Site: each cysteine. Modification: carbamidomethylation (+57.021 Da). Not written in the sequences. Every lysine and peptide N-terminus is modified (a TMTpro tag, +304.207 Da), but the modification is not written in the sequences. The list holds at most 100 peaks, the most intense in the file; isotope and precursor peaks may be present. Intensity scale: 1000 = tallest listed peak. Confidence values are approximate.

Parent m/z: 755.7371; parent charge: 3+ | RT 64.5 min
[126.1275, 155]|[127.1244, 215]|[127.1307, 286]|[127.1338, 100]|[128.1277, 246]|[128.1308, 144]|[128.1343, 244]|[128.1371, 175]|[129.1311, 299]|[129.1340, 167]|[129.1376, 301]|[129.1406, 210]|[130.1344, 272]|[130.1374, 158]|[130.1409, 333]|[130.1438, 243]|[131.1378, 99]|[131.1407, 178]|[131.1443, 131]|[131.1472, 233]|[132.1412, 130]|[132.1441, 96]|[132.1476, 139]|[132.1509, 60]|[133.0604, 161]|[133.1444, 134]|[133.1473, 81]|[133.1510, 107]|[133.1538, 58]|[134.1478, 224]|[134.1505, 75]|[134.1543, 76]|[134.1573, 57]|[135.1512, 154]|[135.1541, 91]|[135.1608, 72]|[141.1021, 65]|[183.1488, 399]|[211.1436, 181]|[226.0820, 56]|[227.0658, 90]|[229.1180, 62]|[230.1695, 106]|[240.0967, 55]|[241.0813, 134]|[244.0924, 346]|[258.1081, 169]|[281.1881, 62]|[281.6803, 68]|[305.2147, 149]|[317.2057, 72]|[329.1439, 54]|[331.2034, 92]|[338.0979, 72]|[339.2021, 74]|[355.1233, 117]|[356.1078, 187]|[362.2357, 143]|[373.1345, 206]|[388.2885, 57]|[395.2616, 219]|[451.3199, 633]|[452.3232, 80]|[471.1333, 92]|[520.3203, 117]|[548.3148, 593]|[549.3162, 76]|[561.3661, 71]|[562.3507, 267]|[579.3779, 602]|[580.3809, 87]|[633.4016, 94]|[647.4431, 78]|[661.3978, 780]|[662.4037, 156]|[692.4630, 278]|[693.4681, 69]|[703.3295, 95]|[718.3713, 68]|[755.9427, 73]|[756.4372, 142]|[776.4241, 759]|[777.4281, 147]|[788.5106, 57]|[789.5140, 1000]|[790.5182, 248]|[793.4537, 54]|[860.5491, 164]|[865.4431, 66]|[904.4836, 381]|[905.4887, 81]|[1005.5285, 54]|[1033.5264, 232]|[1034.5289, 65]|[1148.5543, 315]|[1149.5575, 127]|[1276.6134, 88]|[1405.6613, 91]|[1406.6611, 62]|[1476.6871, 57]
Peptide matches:
- GWLDQEDQEAPLQK, probability 99%
Mods: only the fixed ones
Calculated mass: 2264.1934 Da
Matched intensity: 89%
Cleavages seen: 13 of 13
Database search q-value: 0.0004
Protein match: MAP7 domain-containing protein 3 (MAP7D3, Q8IWC1)
Species: Homo sapiens
Precursor neutral mass: 2264.189 Da
Residues the ladder does not order: none
Labelled peaks: 789.5140 (y4), 661.3978 (b3), 776.4241 (b4), 451.3199 (y1), 579.3779 (y2), 548.3148 (b2), 183.1488 (int PL-CO), 904.4836 (b5), 244.0924 (int DQ), 130.1409 (reporter), 1148.5543 (b7), 129.1376 (reporter), 129.1311 (reporter), 127.1307 (reporter), 692.4630 (y3), 130.1344 (reporter), 562.3507 (y2-NH3), 790.5182 (y4 iso1), 128.1277 (reporter), 128.1343 (reporter), 130.1438 (reporter), 131.1472 (reporter), 1033.5264 (b6), 134.1478 (reporter), 395.2616 (y4++), 127.1244 (reporter), 129.1406 (reporter), 373.1345 (int DQE), 211.1436 (int PL), 131.1407 (reporter), 128.1371 (reporter), 258.1081 (int QE), 129.1340 (reporter), 860.5491 (y5), 130.1374 (reporter), 662.4037 (b3 iso1), 126.1275 (reporter), 135.1512 (reporter), 305.2147 (tag ion), 777.4281 (b4 iso1), 128.1308 (reporter), 362.2357 (b1), 132.1476 (reporter), 133.1444 (reporter), 131.1443 (reporter), 132.1412 (reporter), 1149.5575 (b7 iso1), 355.1233 (int DQE-H2O), 520.3203 (a2), 133.1510 (reporter), 127.1338 (reporter), 131.1378 (reporter), 132.1441 (reporter), 633.4016 (a3), 1405.6613 (b9), 135.1541 (reporter), 1276.6134 (b8), 580.3809 (y2 iso1), 133.1473 (reporter), 905.4887 (b5 iso1), 452.3232 (y1 iso1), 134.1543 (reporter), 549.3162 (b2 iso1), 134.1505 (reporter), 339.2021 (int PLQ), 135.1608 (reporter), 561.3661 (y2-H2O), 693.4681 (y3 iso1), 281.6803 (y2-NH3++), 1034.5289 (b6 iso1), 1406.6611 (b9 iso1), 229.1180 (int LD), 132.1509 (reporter), 133.1538 (reporter), 134.1573 (reporter), 1476.6871 (b10), 240.0967 (int QE-H2O), 329.1439 (int QEA), 1005.5285 (a6)

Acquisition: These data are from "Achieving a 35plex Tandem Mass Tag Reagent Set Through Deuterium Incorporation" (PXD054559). Origin (species): Homo sapiens. Conditions of this sample: material: cells. enzyme=trypsin. The peptide ions were fragmented by HCD.